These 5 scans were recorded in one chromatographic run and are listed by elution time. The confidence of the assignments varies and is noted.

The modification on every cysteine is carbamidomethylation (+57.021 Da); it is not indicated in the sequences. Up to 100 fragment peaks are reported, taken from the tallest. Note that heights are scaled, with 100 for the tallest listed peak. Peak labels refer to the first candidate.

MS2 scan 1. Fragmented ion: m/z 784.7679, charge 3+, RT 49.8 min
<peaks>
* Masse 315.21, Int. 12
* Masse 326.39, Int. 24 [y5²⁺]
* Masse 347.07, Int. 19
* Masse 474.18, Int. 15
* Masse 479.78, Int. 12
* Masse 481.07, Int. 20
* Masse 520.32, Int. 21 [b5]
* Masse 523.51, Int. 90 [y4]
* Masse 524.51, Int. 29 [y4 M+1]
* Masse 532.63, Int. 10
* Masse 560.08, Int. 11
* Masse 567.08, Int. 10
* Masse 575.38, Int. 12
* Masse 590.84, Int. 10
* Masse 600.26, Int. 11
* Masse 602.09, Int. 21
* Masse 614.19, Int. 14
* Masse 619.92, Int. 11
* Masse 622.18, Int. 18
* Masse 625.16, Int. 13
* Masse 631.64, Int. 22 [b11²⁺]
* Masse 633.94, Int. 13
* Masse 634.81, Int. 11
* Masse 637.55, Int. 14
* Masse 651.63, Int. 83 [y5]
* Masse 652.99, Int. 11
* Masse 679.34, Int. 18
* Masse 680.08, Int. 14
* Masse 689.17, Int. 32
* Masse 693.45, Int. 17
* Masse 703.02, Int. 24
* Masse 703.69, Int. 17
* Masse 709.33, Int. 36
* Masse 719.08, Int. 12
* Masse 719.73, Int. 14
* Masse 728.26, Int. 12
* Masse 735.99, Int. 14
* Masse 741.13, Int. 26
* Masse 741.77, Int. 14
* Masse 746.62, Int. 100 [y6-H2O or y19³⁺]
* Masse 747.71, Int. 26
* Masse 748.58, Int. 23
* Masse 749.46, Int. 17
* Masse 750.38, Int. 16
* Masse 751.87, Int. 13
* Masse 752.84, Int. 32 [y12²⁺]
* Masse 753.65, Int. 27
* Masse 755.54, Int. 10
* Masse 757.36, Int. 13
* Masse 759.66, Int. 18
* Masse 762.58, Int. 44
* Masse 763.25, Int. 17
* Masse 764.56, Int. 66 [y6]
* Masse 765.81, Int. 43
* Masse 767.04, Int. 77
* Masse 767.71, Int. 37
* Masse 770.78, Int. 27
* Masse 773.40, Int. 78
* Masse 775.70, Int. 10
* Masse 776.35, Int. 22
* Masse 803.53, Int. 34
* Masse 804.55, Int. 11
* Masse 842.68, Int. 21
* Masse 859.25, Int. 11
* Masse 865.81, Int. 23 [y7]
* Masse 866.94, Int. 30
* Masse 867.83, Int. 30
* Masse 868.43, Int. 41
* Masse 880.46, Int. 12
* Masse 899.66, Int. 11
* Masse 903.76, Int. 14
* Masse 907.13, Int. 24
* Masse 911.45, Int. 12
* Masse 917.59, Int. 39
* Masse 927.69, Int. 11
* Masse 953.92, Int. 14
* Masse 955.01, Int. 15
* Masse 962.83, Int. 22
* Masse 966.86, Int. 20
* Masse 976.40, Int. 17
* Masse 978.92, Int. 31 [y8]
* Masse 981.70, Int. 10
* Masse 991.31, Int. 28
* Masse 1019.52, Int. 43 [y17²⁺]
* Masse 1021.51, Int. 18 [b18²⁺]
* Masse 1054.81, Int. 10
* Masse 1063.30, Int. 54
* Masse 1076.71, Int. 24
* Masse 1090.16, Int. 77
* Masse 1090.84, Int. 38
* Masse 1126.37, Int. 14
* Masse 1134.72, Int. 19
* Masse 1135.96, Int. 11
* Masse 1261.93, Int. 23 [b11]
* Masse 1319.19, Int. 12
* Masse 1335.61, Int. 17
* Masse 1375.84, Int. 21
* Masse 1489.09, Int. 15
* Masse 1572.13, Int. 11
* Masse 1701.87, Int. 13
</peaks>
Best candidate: DLSGFVETRQQLLTLKPNHR
Conf.: 99%
Runners-up: none
Chemical formula: C103H170N32O31 | Theoretical neutral mass: 2351.2710 Da | Precursor mass error: +4.6 ppm | Residues the ladder does not order: D1-S3, G4-F5, V6-T8, R9-Q11, P17-N18, H19-R20

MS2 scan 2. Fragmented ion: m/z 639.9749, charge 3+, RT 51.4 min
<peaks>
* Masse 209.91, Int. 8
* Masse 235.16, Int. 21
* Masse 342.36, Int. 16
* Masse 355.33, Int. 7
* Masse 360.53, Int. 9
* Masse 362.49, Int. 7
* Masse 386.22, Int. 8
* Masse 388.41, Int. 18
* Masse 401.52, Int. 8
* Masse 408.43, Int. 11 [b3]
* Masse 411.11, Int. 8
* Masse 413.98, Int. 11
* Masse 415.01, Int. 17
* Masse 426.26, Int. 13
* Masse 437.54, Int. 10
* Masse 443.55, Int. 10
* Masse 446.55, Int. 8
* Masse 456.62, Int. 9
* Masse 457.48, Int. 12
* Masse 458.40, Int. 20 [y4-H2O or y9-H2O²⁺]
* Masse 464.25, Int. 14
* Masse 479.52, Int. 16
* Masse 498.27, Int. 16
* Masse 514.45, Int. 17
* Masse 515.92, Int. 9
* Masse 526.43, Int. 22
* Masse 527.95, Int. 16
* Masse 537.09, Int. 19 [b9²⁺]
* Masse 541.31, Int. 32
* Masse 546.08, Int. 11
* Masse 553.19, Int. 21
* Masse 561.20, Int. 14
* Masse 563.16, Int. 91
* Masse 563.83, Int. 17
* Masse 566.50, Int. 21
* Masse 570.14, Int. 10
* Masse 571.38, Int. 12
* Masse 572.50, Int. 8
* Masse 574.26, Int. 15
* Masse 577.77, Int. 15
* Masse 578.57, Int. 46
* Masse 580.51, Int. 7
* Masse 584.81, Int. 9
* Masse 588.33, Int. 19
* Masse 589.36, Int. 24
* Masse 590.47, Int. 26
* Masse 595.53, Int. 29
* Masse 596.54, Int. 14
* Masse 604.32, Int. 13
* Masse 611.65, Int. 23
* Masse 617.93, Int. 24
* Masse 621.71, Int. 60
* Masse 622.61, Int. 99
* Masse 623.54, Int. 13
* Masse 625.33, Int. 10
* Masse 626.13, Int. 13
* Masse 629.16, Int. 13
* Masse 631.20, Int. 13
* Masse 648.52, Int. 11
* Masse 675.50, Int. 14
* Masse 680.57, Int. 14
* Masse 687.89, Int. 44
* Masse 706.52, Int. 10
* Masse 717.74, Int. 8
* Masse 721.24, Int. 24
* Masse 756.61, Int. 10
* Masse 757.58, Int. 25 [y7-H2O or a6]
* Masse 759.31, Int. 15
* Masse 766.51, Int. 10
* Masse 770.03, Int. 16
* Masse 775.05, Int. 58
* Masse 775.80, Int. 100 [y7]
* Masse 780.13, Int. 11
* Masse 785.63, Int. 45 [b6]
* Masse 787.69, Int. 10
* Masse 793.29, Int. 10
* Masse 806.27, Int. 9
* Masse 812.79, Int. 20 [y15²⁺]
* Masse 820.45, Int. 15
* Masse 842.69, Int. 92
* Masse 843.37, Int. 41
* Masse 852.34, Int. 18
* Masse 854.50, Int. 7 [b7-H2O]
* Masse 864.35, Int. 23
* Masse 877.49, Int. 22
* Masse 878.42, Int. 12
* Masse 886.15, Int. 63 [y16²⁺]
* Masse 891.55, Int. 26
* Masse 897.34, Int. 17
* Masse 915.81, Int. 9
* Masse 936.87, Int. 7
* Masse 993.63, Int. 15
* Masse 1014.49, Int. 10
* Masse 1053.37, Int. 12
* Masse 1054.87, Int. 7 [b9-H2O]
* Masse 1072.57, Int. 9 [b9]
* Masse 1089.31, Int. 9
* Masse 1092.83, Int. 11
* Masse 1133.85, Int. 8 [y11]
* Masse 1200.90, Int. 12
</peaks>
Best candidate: FFLM(ox)TESISAPTTEAEK
Conf.: 75%
Runners-up: none

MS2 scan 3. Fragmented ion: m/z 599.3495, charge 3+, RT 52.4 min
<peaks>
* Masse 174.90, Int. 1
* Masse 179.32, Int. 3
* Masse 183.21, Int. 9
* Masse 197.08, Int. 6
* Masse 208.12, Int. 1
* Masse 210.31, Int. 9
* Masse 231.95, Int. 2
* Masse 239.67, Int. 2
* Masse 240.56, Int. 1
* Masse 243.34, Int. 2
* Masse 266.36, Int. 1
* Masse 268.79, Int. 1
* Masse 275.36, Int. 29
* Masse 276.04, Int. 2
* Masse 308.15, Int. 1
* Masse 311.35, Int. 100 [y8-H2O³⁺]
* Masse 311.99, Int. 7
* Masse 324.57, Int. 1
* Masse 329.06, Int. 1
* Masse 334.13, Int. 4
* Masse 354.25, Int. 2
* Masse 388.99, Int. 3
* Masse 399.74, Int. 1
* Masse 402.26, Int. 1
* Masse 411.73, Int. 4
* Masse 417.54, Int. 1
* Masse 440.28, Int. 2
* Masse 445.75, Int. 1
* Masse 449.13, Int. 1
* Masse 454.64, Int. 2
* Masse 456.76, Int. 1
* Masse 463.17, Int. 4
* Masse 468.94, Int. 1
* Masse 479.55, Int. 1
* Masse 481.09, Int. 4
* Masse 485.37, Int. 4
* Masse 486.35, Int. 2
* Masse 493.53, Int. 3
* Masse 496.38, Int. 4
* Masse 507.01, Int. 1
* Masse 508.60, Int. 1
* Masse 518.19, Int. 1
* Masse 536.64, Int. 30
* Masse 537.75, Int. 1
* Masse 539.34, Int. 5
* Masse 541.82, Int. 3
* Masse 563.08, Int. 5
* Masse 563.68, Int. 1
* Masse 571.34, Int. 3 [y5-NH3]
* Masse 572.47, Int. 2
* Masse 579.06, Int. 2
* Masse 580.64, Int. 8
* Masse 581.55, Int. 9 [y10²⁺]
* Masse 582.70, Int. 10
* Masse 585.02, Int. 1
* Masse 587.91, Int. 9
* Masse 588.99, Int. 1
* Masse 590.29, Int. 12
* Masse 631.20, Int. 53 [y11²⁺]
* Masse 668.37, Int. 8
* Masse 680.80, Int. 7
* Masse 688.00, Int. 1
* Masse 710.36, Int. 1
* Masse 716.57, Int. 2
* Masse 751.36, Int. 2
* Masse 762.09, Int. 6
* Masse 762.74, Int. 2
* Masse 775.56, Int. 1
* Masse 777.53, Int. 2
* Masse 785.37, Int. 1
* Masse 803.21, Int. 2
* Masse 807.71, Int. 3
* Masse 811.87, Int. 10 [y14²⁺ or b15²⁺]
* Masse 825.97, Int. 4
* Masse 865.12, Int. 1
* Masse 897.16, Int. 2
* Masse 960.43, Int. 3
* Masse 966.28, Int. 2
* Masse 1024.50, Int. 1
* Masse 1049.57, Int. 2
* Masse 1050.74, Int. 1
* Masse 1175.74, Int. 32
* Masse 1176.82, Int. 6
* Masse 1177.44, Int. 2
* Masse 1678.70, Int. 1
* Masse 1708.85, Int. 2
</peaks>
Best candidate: SSFITVLVTPYVKVSR
Conf.: 90%
Runners-up: none
Chemical formula: C84H138N20O23 | Theoretical neutral mass: 1795.0244 Da | Precursor mass error: +1.3 ppm | Residues the ladder does not order: S1-T5, L7-R16

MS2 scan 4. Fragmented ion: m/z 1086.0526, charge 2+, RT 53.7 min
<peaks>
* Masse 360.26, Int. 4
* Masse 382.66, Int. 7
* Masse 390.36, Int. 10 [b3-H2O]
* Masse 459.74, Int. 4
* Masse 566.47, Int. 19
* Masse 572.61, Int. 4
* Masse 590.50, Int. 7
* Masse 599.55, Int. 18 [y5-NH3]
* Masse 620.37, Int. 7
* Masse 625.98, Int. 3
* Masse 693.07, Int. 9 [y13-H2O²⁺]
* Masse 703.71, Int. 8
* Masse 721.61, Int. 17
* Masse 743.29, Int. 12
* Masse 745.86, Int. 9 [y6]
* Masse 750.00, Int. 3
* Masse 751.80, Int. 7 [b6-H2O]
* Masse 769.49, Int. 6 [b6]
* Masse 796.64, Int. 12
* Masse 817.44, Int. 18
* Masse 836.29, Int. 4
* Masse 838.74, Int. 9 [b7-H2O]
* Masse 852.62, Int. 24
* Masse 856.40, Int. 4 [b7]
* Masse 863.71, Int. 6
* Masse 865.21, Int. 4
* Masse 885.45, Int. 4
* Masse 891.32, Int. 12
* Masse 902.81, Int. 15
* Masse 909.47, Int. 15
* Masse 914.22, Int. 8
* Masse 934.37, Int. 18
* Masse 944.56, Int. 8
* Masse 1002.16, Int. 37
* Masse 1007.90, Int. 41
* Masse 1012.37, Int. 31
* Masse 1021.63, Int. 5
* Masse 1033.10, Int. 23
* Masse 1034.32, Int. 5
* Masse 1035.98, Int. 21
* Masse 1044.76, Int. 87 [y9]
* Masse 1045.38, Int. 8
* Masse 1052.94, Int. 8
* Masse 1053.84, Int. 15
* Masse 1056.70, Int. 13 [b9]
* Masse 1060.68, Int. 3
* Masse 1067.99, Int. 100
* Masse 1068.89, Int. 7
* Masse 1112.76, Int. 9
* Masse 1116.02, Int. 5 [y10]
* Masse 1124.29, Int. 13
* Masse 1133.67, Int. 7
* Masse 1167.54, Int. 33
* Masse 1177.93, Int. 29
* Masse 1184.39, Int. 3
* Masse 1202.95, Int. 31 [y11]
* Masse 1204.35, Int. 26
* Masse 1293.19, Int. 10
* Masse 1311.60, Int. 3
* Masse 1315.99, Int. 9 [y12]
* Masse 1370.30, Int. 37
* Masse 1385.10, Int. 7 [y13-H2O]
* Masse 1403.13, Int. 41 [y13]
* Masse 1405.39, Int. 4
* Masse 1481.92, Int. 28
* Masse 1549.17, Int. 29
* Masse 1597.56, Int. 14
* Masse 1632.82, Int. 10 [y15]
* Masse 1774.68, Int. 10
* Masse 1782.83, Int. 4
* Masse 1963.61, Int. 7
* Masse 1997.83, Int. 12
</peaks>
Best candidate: FFLMTESISAPTTEAEKLR
Conf.: 90%
Runners-up: none
Chemical formula: C97H155N23O31S | Theoretical neutral mass: 2170.0980 Da | Precursor mass error: -3.4 ppm | Residues the ladder does not order: F1-M4, T5-E6, P11-T13, E14-R19

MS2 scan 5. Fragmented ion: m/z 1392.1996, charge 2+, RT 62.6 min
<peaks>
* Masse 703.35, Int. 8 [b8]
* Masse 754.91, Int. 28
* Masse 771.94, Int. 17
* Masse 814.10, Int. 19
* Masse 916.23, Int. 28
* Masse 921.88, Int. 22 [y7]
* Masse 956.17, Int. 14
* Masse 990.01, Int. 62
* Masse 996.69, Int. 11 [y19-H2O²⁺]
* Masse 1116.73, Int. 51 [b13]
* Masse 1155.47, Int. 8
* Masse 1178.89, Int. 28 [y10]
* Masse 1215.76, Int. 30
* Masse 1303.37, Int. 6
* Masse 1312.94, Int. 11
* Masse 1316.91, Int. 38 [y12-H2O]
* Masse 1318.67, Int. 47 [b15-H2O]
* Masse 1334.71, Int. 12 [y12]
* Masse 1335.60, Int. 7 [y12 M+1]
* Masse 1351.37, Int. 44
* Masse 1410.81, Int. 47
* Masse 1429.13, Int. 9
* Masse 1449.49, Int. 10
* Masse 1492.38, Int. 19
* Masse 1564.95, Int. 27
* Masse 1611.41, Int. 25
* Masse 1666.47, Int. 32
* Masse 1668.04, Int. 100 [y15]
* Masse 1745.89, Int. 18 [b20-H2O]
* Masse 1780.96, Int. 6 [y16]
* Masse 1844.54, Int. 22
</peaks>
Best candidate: AM(ox)GDAAVAAAASIGYIGVGTVEFLLDER
Conf.: 90%
Runners-up: none
Chemical formula: C122H195N31O41S | Theoretical neutral mass: 2782.3847 Da | Precursor mass error: -0.0 ppm | Residues the ladder does not order: A1-A8, A9-S12, G14-I16, G17-V18, G19-V21, E22-R28

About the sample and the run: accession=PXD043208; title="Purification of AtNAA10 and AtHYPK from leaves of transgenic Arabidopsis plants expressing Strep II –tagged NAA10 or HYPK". Sample from Arabidopsis thaliana. Leaf proteins extracted in Tris buffer, Strep-Tactin XT affinity purification, biotin elution, SDS-PAGE whole-lane in-gel trypsin digestion; nanoLC C18 60 min gradient, Q Exactive HF data-dependent MS/MS, Proteome Discoverer Sequest HT. Sample details: material: leaf; time: 6 weeks after germination; medium: soil, short-day; extract: Strep-Tactin XT affinity pull-down eluate. The sample was digested using trypsin. Fragmentation by CID; spectra measured on Q Exactive HF. The fragment scans are low resolution (about ±0.5 m/z).